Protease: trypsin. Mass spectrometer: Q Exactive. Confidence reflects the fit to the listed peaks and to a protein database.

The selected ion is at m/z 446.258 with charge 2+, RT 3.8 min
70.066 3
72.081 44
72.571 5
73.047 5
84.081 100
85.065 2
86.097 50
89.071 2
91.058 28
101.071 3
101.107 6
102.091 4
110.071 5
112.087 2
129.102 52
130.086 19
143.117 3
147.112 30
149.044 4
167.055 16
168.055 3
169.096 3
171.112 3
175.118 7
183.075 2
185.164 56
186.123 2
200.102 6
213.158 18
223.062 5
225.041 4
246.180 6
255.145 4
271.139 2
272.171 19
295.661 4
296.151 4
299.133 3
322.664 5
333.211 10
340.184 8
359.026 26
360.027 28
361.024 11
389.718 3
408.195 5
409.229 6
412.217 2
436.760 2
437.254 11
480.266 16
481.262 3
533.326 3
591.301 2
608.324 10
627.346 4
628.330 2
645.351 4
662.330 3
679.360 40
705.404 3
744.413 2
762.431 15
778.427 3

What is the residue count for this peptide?
It has 8 residues.

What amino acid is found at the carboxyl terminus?
R, arginine.

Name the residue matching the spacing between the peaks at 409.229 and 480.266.
With a residue mass of 71.037, alanine (A) matches the gap of 71.037.

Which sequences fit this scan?
LVAQAHPR
Probability: 99%
Other candidates: -

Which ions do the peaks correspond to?
70.07 = immonium P, 72.08 = immonium V, 86.10 = immonium L/I, 101.07 = immonium Q, 110.07 = immonium H, 112.09 = immonium R-NH3, 143.12 = internal VA-CO, 171.11 = internal VA, 175.12 = y1, 185.16 = a2, 200.10 = internal AQ, 213.16 = b2, 255.15 = y2-NH3, 271.14 = internal AQA, 272.17 = y2, 296.15 = y5-NH3++, 340.18 = y6++, 389.72 = y7++, 408.20 = internal AQAH, 409.23 = y3, 437.25 = precursor-H2O++, 480.27 = y4, 591.30 = y5-NH3, 608.32 = y5, 662.33 = y6-NH3, 679.36 = y6, 778.43 = y7